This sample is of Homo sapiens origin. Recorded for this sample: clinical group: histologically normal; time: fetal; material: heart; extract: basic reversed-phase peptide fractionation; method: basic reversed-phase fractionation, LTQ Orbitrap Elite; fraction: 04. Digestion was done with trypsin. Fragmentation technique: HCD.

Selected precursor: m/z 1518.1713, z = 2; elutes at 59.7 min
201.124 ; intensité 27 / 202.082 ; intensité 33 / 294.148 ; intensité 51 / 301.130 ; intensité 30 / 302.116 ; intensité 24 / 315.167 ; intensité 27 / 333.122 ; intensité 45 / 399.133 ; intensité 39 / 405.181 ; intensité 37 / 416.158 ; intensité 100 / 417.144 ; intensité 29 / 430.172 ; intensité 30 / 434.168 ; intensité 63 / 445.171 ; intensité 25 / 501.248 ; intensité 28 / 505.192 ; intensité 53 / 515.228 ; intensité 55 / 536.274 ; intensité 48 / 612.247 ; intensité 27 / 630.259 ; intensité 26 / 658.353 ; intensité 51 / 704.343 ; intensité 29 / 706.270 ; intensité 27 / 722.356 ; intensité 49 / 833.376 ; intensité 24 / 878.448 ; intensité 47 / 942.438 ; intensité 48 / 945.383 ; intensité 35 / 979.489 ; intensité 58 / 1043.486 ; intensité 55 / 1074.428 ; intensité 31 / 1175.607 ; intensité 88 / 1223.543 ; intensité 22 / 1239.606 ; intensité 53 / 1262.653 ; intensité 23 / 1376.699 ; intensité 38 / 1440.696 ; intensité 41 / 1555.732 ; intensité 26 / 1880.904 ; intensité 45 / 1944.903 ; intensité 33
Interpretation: NSMTVNWEEPEYDGGSPVTGYWLEM[Oxidation]K
P(correct): 90%
Other contenders: n/a
PTMs: oxidation on M25 | Elemental formula: C134H191N31O46S2 | Calculated mass: 3034.3001 Da | Intensity explained: 80% | Protein match: Titin (TTN, Q8WZ42) | Position in protein: 17258-17283 | Taxon: Homo sapiens | Observed mass: 3034.328 Da | Stretches of unproven order: N1-S2, V5-W7, E8-Y12, G14-S16, P17-V18, G20-Y21, L23-E24, M25-K26
Peaks accounted for:
201.124 ; intensité 27 internal TV / 202.082 ; intensité 33 b2 / 294.148 ; intensité 51 y2 / 301.130 ; intensité 30 internal NW / 302.116 ; intensité 24 none / 315.167 ; intensité 27 internal TVN / 333.122 ; intensité 45 b3 / 399.133 ; intensité 39 none / 405.181 ; intensité 37 y3-H2O / 416.158 ; intensité 100 b4-H2O / 417.144 ; intensité 29 b4-NH3 / 430.172 ; intensité 30 internal NWE / 434.168 ; intensité 63 b4 / 445.171 ; intensité 25 internal WEE / 501.248 ; intensité 28 internal TVNW / 505.192 ; intensité 53 internal PEYD / 515.228 ; intensité 55 b5-H2O / 536.274 ; intensité 48 y4 / 612.247 ; intensité 27 none / 630.259 ; intensité 26 b6-NH3 / 658.353 ; intensité 51 y5-CH4SO / 704.343 ; intensité 29 y5-H2O / 706.270 ; intensité 27 none / 722.356 ; intensité 49 y5 / 833.376 ; intensité 24 b7 / 878.448 ; intensité 47 none / 942.438 ; intensité 48 y7 / 945.383 ; intensité 35 b8-NH3 / 979.489 ; intensité 58 y8-CH4SO / 1043.486 ; intensité 55 y8 / 1074.428 ; intensité 31 b9-NH3 / 1175.607 ; intensité 88 y10-CH4SO / 1223.543 ; intensité 22 none / 1239.606 ; intensité 53 y10 / 1262.653 ; intensité 23 none / 1376.699 ; intensité 38 none / 1440.696 ; intensité 41 y13 / 1555.732 ; intensité 26 y14 / 1880.904 ; intensité 45 none / 1944.903 ; intensité 33 none